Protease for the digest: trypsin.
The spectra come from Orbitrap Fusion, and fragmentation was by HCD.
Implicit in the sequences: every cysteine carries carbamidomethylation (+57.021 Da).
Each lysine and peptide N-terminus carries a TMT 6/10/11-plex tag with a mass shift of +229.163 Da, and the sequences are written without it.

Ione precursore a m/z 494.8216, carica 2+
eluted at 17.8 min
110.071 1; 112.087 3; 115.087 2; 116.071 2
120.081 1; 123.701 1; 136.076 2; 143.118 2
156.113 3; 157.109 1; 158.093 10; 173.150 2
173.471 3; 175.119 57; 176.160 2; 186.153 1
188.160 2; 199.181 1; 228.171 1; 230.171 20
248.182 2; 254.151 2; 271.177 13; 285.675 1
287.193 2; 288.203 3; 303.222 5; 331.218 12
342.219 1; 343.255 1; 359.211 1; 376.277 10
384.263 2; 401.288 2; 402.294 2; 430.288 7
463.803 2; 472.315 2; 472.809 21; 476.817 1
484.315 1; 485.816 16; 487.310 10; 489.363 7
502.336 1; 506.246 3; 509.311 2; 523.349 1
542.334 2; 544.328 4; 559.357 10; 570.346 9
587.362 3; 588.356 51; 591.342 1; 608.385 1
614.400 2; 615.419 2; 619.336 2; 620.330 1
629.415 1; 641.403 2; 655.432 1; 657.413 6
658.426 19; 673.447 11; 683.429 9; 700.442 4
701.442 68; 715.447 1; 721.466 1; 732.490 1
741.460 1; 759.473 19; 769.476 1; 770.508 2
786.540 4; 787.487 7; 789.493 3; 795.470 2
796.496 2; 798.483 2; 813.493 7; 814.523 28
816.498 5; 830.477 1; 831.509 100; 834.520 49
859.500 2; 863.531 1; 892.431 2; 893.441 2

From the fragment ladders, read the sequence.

Precursor m/z 494.8216 at 2+ works out to 987.629 Da neutral mass.

We read the y series from the C-terminus, starting from water plus a proton (19.018):
y1 175.119: +156.101 = R
y2 288.203: +113.084 = L/I
y3 401.288: +113.085 = L/I
y4 502.336: +101.048 = T
y5 559.357: +57.021 = G
y6 658.426: +99.069 = V
Spacing between the final y ion and MH+: 330.21 = T with the terminal +229.16

b ladder from the N-terminus, baseline proton = 1.007:
b1 331.218: +330.211 = T with the terminal +229.16
b2 430.288: +99.070 = V
b3 487.310: +57.022 = G
b4 588.356: +101.046 = T
b5 701.442: +113.086 = L/I
b6 814.523: +113.081 = L/I
How far from the last b ion to MH+ minus water? 156.10 = R

The matching sequence is TVGTLLR, which has a calculated mass of 987.628 Da. The masses do not tell L from I, so that choice is not read from the ladders.

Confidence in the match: secure
Peak identities: 701.44 [b5], 175.12 [y1], 588.36 [b4], 814.52 [b6], 230.17 [intact tag], 658.43 [y6], 485.82 [precursor-H2O^2], 271.18 [y2-NH3], 331.22 [b1], 673.45 [a5], 158.09 [y1-NH3], 487.31 [b3], 559.36 [y5], 683.43 [b5-H2O], 570.35 [b4-H2O], 430.29 [b2], 303.22 [a1], 112.09 [Imm-R-NH3], 288.20 [y2], 402.29 [a2], 384.26 [y3-NH3], 542.33 [y5-NH3], 641.40 [y6-NH3], 401.29 [y3], 502.34 [y4], 157.11 [y1-H2O]